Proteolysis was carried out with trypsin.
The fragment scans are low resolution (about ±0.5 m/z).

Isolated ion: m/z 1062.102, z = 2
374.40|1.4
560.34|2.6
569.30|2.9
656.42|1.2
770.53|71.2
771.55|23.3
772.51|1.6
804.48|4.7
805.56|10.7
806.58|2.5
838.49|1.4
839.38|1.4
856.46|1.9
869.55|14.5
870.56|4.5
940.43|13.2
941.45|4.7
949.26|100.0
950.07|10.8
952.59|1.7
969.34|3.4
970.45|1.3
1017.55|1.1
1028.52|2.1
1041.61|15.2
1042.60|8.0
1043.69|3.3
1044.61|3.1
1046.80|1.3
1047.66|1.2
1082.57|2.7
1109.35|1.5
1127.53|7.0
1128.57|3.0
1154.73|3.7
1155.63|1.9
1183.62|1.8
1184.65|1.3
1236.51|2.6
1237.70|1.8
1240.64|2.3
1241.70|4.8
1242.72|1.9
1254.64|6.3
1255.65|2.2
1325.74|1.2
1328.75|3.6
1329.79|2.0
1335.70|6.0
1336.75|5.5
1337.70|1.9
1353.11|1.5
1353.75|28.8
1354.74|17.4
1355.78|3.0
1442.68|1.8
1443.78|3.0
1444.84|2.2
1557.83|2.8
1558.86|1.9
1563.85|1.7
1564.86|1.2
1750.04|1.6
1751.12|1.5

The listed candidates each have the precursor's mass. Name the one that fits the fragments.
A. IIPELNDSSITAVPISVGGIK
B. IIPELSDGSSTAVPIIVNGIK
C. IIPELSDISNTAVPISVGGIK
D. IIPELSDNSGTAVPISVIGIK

Best fit: A

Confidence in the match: very high
Fragment ions:
* 949.26 = y19 2+
* 770.53 = y8
* 1353.75 = b13
* 771.55 = y8 isotope
* 1354.74 = b13 isotope
* 1041.61 = y11
* 869.55 = y9
* 940.43 = y10
* 1042.60 = y11 isotope
* 1254.64 = b12
* 1335.70 = b13-H2O
* 1241.70 = y13
* 870.56 = y9 isotope
* 1154.73 = y12
* 1328.75 = y14
* 969.34 = b9
* 1443.78 = y15
* 1557.83 = y16
* 1082.57 = b10
* 560.34 = y6
* 1236.51 = b12-H2O
* 1255.65 = b12 isotope
* 1444.84 = y15 isotope
* 1329.79 = y14 isotope
* 1242.72 = y13 isotope
* 1558.86 = y16 isotope
* 1183.62 = b11
* 1563.85 = b15
* 1184.65 = b11 isotope
* 970.45 = b9 isotope
* 1564.86 = b15 isotope